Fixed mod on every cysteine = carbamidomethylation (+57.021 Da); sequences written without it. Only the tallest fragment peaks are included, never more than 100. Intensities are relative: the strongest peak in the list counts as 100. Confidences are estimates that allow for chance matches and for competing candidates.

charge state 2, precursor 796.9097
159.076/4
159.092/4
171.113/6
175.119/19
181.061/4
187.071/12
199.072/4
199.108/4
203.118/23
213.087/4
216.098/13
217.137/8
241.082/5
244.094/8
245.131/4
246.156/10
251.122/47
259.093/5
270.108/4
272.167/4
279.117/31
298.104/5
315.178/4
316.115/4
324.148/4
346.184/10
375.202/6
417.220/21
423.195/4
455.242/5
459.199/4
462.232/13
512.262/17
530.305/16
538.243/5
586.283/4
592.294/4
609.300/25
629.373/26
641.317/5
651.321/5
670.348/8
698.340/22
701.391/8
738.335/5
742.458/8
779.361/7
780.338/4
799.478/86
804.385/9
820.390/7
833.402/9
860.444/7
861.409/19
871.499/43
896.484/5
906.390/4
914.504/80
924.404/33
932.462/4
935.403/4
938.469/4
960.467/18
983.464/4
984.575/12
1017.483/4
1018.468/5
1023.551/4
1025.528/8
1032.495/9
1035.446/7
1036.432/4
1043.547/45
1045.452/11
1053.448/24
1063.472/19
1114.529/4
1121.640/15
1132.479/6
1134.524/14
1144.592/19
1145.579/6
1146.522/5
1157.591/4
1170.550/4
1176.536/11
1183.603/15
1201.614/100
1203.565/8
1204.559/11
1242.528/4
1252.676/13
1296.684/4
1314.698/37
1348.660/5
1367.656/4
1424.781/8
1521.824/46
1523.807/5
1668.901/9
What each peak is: y1+ = 175.119; y3+ = 346.184; y4+ = 417.220; y5+ = 530.305; y6+ = 629.373; y7+ = 742.458; y8+ = 799.478; y9+ = 914.504; y10+ = 1043.547; y11+ = 1144.592; y12+ = 1201.614; y13+ = 1314.698; b2+ = 279.117; y10-H2O+ = 1025.528; y12-H2O+ = 1183.603; y13-H2O+ = 1296.684; a2+ = 251.122; internal GT = 159.076; internal IG = 171.113; internal MI-CO = 217.137; internal MI = 245.131
Putative IDs: {"FMIGTEN[Deamidated]GIVIAGNR": "very high, 99%"}
Theoretical neutral mass: 1591.8028 Da
Intensity explained: 45%
Backbone bonds with an ion: 12 of 14
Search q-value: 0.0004
Measured neutral mass: 1591.805 Da

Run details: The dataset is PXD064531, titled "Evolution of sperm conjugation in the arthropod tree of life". Recorded for this sample: organism: Cuerna striata; material: spermatostyles (pooled from several males); extract: SDS-PAGE gel slice, in-gel tryptic digest; fraction: gel slice 2. The proteins underwent trypsin digestion. Spectra from Orbitrap Fusion Lumos.